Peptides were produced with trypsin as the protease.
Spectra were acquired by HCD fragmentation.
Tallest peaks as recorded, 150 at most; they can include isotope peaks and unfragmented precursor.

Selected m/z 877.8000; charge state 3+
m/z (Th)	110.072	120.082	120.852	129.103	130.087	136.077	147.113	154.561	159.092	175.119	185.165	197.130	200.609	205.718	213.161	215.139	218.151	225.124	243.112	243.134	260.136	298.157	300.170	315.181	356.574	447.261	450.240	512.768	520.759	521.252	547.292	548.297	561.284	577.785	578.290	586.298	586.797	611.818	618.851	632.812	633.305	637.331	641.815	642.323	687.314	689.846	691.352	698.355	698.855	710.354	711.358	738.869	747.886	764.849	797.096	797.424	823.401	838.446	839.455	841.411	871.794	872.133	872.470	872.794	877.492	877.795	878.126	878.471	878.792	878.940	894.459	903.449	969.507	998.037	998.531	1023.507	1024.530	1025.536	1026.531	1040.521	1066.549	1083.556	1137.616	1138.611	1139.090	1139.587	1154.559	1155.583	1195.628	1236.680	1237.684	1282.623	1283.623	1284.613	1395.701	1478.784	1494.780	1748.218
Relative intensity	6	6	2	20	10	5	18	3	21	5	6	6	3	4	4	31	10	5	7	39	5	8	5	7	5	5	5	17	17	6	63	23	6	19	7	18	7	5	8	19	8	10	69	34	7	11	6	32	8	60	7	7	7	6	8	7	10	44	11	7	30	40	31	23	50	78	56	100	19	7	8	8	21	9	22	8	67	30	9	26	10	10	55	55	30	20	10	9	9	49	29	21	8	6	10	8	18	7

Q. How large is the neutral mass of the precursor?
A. In daltons, 2630.378, from (m/z − 1.00728) × 3.

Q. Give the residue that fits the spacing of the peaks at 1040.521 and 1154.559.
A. The step is 114.038; asparagine (N) has residue mass 114.043 and matches it.

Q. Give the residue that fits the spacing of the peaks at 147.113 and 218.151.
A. A difference of 71.038 is observed; it matches alanine (A), residue mass 71.037.

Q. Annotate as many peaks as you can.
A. 147.113 is y1+ | 218.151 is y2+ | 450.240 is y4+ | 547.292 is y5+ | 710.354 is y6+ | 838.446 is y7+ | 1024.530 is y8+ | 512.768 is y8++ | 1137.616 is y9+ | 1236.680 is y10+ | 618.851 is y10++ | 969.507 is y16++ | 998.037 is y17++ | 1066.549 is y18++ | 243.134 is b2+ | 637.331 is b6+ | 841.411 is b8+ | 1040.521 is b10+ | 520.759 is b10++ | 1154.559 is b11+ | 577.785 is b11++ | 1282.623 is b12+ | 641.815 is b12++ | 1395.701 is b13+ | 698.355 is b13++ | 1494.780 is b14+ | 747.886 is b14++ | 129.103 is y1-H2O+ | 130.087 is y1-NH3+ | 225.124 is b2-H2O+ | 823.401 is b8-H2O+ | 894.459 is b9-H2O+ | 1023.507 is b10-NH3+ | 632.812 is b12-H2O++ | 633.305 is b12-NH3++ | 689.846 is b13-NH3++ | 215.139 is a2+ | 871.794 is precursor-H2O+++ | 877.795 is precursor+++ | 185.165 is int(LV-CO) | 213.161 is int(LV) | 300.170 is int(IW) | 315.181 is int(WK) | 110.072 is imm(H) | 120.082 is imm(F) | 136.077 is imm(Y) | 159.092 is imm(W) | 548.297 is y5+ M+1 | 578.290 is b11++ M+1 | 642.323 is b12++ M+1 | 698.855 is b13++ M+1 | 711.358 is y6+ M+1 | 839.455 is y7+ M+1 | 872.133 is precursor-H2O+++ M+1 | 872.470 is precursor-H2O+++ M+2 | 878.126 is precursor+++ M+1 | 1025.536 is y8+ M+1 | 1026.531 is y8+ M+2 | 1138.611 is y9+ M+1 | 1237.684 is y10+ M+1 | 1283.623 is b12+ M+1

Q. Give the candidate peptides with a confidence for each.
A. ELISGHGFAQNQLVIWKYPTMAK
P(correct): 99%